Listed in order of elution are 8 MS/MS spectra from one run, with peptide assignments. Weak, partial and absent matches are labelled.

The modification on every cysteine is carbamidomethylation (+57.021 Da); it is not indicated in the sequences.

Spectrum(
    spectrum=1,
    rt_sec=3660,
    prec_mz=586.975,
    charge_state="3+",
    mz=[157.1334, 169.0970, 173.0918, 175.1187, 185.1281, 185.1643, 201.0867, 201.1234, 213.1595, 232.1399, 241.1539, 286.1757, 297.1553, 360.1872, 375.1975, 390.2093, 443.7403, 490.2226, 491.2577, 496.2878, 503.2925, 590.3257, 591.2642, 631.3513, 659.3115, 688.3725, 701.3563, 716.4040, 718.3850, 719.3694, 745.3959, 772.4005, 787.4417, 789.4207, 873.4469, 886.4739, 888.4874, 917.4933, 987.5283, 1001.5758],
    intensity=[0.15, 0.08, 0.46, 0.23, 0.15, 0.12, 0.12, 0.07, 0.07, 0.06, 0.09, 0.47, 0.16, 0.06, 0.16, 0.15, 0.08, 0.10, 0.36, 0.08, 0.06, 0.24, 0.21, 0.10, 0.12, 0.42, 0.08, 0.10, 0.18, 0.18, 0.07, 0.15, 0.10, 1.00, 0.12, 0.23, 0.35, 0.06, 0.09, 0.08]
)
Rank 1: KAMAEAGITPAQVTGTGR
Conf.: 99%
Elemental formula: C73H127N23O25S
Explained intensity: 56%
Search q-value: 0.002
Protein's organism: Ruegeria pomeroyi
Order not fixed by the main ion series: K1-G7, G15-T16
Assigned peaks:
789.4207	y8
173.0918	internal AE-CO
491.2577	y5
590.3257	y6
175.1187	y1
886.4739	y9
718.3850	y7
297.1553	internal PAQ
772.4005	b8
390.2093	y4
659.3115	b7
873.4469	b9
201.0867	internal AE
987.5283	y10
169.0970	internal PA
443.7403	y9 2+
701.3563	y7-NH3
201.1234	internal VT
232.1399	y2

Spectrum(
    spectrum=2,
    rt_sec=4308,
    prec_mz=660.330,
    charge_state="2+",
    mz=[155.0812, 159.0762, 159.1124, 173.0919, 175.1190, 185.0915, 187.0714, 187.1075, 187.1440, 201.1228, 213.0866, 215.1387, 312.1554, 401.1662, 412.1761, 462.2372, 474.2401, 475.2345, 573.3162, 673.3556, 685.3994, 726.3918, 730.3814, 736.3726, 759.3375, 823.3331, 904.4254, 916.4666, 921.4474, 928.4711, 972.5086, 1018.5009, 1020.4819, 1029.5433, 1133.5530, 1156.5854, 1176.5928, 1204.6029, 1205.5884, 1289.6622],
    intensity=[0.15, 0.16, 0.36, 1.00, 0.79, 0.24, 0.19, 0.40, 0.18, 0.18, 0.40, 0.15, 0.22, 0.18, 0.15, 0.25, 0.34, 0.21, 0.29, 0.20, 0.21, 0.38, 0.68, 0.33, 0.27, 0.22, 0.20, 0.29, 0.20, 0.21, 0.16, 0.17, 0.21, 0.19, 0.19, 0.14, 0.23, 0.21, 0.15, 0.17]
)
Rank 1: EATTWGGVAVGDR picked at isotope +1
Conf.: 55%
Alternatives: other (45%)
Assigned peaks:
173.0919	a2
175.1190	y1
730.3814	y8
916.4666	y9
673.3556	y7

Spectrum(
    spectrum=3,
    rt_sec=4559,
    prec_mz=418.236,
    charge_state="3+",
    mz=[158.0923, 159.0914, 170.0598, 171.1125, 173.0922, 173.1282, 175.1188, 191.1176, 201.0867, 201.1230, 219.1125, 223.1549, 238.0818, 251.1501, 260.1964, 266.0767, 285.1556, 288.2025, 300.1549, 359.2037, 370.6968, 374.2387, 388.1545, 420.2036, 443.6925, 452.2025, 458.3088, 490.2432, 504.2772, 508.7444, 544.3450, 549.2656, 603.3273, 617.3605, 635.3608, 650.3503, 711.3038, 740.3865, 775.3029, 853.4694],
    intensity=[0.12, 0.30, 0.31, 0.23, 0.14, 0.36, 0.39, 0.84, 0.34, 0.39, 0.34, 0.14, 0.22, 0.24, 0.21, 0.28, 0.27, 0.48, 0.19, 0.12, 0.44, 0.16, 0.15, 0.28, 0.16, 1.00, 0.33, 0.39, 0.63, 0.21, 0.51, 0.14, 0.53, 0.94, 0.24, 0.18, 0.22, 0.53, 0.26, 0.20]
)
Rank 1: VAEVIHLMSPR picked at isotope +1
Conf.: 99%
Elemental formula: C55H94N16O15S
Explained intensity: 23%
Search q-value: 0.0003
Protein's organism: Ruegeria pomeroyi
Order not fixed by the main ion series: V1-A2, S9-P10
Assigned peaks:
603.3273	y5
740.3865	y6
370.6968	y6 2+
490.2432	y4
175.1188	y1
171.1125	b2
853.4694	y7
300.1549	b3
359.2037	y3
158.0923	y1-NH3

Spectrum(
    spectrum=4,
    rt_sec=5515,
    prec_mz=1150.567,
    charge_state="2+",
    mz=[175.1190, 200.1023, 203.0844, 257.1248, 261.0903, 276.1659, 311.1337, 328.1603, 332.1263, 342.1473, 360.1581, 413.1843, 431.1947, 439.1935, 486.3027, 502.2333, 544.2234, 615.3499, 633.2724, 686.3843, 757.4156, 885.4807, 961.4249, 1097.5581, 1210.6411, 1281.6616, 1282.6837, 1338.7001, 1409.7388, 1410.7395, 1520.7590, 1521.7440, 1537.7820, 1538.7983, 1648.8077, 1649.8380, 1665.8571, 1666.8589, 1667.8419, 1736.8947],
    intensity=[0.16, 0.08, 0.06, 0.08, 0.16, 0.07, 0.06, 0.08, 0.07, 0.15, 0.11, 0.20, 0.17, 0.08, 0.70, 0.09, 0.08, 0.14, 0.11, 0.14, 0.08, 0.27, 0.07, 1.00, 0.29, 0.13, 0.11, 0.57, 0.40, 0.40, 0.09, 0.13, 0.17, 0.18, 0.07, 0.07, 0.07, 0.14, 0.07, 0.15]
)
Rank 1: EMVAMAQQAGALPDQAAEPLTR picked at isotope +2
Conf.: 99%
Elemental formula: C96H160N28O33S2
Explained intensity: 87%
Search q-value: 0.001
Protein's organism: Ruegeria pomeroyi
Order not fixed by the main ion series: E1-M2, G10-A11, P13-D14, P19-L20
Assigned peaks:
1097.5581	y10
486.3027	y4
1338.7001	y13
1410.7395	y14 isotope
1409.7388	y14
1210.6411	y11
885.4807	y8
413.1843	b4-H2O
1538.7983	y15 isotope
1537.7820	y15
431.1947	b4
261.0903	b2
175.1190	y1
1736.8947	y17
342.1473	b3-H2O
686.3843	y6
1666.8589	y16 isotope
615.3499	y5
360.1581	b3
633.2724	b6
1520.7590	y15-NH3
328.1603	internal AQQ
544.2234	b5-H2O
200.1023	internal AQ
257.1248	internal QQ
757.4156	y7
276.1659	y2
1665.8571	y16
203.0844	internal AM

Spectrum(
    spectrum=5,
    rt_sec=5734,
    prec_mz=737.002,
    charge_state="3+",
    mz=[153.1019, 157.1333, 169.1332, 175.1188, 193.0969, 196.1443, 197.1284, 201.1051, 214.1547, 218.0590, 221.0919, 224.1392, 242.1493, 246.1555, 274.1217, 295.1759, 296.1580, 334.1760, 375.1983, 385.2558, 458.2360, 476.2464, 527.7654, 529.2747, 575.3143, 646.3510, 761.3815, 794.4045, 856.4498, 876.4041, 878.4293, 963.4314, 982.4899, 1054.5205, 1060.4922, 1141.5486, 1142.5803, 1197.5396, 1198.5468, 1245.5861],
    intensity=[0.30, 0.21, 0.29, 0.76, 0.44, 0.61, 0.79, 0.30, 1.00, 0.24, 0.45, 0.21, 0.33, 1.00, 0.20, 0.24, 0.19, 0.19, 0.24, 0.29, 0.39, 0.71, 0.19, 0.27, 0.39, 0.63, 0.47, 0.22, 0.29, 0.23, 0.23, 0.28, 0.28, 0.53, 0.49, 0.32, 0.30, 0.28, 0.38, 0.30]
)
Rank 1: LAGCSMCLAM[Oxidation]NPDQLAPGER picked at isotope +2
Conf.: 50%
Alternatives: LAGCSM[Oxidation]CLAMNPDQLAPGER picked at isotope +2 (25%); other (25%)
Too few site-determining ions to place the modification firmly.
Assigned peaks (first sequence):
214.1547	a3
175.1188	y1
458.2360	y4
242.1493	b3
982.4899	y9
529.2747	y5
224.1392	b3-H2O
157.1333	a2

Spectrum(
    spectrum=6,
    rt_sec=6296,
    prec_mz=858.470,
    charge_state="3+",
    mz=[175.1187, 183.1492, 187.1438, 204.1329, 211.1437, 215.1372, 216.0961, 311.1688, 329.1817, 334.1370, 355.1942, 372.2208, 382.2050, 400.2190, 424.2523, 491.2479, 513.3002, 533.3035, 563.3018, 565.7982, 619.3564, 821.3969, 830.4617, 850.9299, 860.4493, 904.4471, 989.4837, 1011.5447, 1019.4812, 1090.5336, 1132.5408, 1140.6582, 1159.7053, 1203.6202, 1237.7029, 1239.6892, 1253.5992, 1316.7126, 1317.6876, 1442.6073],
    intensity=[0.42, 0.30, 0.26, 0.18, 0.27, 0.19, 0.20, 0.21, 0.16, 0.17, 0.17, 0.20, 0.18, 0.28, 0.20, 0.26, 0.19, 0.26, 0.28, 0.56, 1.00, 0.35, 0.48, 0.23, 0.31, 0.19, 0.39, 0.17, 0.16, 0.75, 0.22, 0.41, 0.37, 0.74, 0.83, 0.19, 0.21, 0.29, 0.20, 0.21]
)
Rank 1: TLDKYSQGLTNLPPTAHIGYLLR picked at isotope +2
Conf.: 85%
Alternatives: other (15%)
Elemental formula: C117H187N31O34
Explained intensity: 56%
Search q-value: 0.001
Protein's organism: Ruegeria pomeroyi
Order not fixed by the main ion series: T1-L2, D3-Y5, S6-L12, P14-A16, H17-L22
Assigned peaks:
619.3564	y11 2+
1237.7029	y11
1090.5336	b10-NH3
1203.6202	b11-H2O
175.1187	y1
1140.6582	y10
989.4837	b9-NH3
183.1492	internal LP-CO
400.2190	internal QGLT
211.1437	internal LP
187.1438	a2
850.9299	b16 2+
311.1688	b5 2+
216.0961	internal SQ
1317.6876	b12-NH3
215.1372	b2
513.3002	y9-H2O 2+
329.1817	internal LTN

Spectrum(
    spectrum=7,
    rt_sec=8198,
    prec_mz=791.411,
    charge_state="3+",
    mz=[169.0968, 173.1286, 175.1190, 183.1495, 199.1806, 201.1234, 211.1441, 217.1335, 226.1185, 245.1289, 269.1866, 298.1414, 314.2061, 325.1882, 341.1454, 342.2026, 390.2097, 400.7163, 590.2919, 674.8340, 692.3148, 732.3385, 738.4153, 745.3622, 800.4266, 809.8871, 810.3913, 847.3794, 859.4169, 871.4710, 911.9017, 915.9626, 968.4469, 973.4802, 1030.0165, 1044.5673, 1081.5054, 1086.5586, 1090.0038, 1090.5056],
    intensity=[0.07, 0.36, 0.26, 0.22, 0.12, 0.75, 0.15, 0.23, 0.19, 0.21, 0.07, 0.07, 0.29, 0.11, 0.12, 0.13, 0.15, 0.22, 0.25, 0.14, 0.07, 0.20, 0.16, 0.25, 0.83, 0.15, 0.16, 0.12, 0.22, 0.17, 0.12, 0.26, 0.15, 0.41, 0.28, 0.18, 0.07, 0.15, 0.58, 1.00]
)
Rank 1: SLLLDLVEPLGAEEAPLAESAGR and a sodium ion in place of a proton (+21.982 Da), position not fixed by the fragments
Conf.: 90%
Protein's organism: Ruegeria pomeroyi
Assigned peaks:
800.4266	y8
201.1234	b2
973.4802	y19 2+
173.1286	a2
314.2061	b3
1030.0165	y20 2+
175.1190	y1
915.9626	y18 2+
745.3622	y15 2+
590.2919	y6
859.4169	y17 2+
183.1495	internal PL-CO
400.7163	y8 2+
871.4710	y9
810.3913	y16 2+ isotope
390.2097	y4
1086.5586	y21 2+
211.1441	internal PL
809.8871	y16 2+
342.2026	internal LLD
169.0968	internal AP
298.1414	internal EAP

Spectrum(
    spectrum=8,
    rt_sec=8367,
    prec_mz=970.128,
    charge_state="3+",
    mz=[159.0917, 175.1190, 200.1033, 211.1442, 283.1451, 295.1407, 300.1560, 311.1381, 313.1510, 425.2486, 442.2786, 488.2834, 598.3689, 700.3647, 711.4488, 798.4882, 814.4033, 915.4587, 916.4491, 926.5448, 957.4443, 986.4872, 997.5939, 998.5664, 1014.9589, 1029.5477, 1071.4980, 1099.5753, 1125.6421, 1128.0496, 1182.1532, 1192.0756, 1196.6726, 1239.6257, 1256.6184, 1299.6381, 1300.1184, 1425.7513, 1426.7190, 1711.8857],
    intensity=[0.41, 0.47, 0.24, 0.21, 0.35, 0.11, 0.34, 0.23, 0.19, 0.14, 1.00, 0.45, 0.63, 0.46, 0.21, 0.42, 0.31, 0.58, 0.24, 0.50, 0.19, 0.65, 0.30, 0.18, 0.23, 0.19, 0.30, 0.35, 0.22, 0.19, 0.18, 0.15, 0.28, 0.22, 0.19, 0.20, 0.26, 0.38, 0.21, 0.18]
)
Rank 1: YFSQQIIDMMAPTNFLATNPDALER and a sodium ion in place of a proton (+21.982 Da), position not fixed by the fragments
Conf.: 90%
Protein's organism: Ruegeria pomeroyi
Assigned peaks:
986.4872	y9
915.4587	y8
175.1190	y1
700.3647	y6
488.2834	y4
1099.5753	y10
283.1451	a2
300.1560	internal DAL
814.4033	y7
1071.4980	y19 2+
311.1381	b2
1014.9589	y18 2+
1299.6381	y23 2+
1128.0496	y20 2+
313.1510	internal PTN
1192.0756	y21 2+
295.1407	internal PTN-H2O

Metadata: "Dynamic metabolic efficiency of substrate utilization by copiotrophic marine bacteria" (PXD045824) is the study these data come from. The study's record names Alteromonas macleodii and Ruegeria pomeroyi DSS-3. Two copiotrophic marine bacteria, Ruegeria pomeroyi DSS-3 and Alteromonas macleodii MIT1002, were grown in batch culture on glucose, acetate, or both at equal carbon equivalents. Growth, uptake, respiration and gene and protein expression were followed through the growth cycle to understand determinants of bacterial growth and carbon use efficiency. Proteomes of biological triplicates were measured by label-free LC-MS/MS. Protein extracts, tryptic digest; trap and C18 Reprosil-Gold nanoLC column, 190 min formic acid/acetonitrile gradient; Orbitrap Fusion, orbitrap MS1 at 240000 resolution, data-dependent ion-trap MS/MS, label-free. Sample details: strain: DSS-3; material: cells; medium: acetate. Proteins were digested with trypsin. The instrument was Orbitrap Fusion.